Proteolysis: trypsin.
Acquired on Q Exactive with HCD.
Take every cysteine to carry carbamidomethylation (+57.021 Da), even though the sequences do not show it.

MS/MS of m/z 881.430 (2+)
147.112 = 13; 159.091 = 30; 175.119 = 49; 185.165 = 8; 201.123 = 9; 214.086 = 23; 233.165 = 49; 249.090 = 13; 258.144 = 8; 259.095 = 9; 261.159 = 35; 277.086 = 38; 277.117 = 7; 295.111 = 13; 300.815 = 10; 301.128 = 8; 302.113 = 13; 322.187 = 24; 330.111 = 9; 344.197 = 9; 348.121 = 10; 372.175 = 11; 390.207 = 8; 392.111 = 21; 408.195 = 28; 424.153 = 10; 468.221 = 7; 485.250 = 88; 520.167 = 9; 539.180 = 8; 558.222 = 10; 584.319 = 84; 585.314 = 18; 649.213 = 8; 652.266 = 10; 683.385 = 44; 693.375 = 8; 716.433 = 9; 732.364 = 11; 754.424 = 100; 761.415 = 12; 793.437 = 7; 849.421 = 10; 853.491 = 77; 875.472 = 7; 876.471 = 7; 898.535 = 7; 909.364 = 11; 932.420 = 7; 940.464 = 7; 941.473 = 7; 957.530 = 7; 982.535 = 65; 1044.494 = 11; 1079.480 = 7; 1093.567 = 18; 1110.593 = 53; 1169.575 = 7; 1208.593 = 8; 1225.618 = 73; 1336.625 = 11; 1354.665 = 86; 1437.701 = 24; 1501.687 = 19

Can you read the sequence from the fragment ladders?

Precursor: m/z 881.430; charge: 2+; neutral mass: 1760.845 Da.

Reading from the C-terminal end, the y series starts at water plus a proton (19.018):
y1 175.119: +156.101 = R
y2 322.187: +147.068 = F
y3 485.250: +163.063 = Y
y4 584.319: +99.069 = V
y5 683.385: +99.066 = V
y6 754.424: +71.039 = A
y7 853.491: +99.067 = V
y8 982.535: +129.044 = E
y9 1110.593: +128.058 = Q
y10 1225.618: +115.025 = D
y11 1354.665: +129.047 = E
y12 1501.687: +147.022 = M(+15.99)
From: last y ion; to: whole peptide (MH+); difference: 260.17 = maybe F + L/I; order not shown

The b-ion series, read from the N-terminus, with a start of 1.007 (one proton):
b2 261.159: +260.152 = maybe F + L/I; order not shown
b3 408.195: +147.036 = M(+15.99)
b5 652.266: +244.071 = maybe D + E, or M(+15.99) + P; order not shown
b7 909.364: +257.098 = maybe A + W, or C(+57.02) + P, or E + Q; order not shown
b9 1079.480: +170.116 = maybe A + V, or G + L/I; order not shown

So far the sequence reads [gap 260.152]M(ox)EDQEVAVVYFR, with masses in place of the unread parts.

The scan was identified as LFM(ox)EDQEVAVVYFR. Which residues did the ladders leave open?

The gap of 260.152 is LF, calculated 260.152.
Calculated mass 1760.844 Da; observed 1760.845 Da.

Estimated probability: 0.99
Ions assigned: y6 at 754.42 | y3 at 485.25 | y11 at 1354.67 | y4 at 584.32 | y7 at 853.49 | y10 at 1225.62 | y8 at 982.54 | y9 at 1110.59 | y1 at 175.12 | a2 at 233.17 | y5 at 683.39 | internal-M(ox)E at 277.09 | b2 at 261.16 | b3 at 408.20 | y2 at 322.19 | y12-CH4SO at 1437.70 | internal-M(ox)ED at 392.11 | y12 at 1501.69 | y9-NH3 at 1093.57 | internal-FM(ox) at 295.11 | internal-M(ox)E-CO at 249.09 | b7 at 909.36 | b5 at 652.27 | internal-FM(ox)E at 424.15 | b3-CH4SO at 344.20 | internal-M(ox)EDQ at 520.17 | internal-FM(ox)ED at 539.18 | y10-NH3 at 1208.59 | y3-NH3 at 468.22 | b9 at 1079.48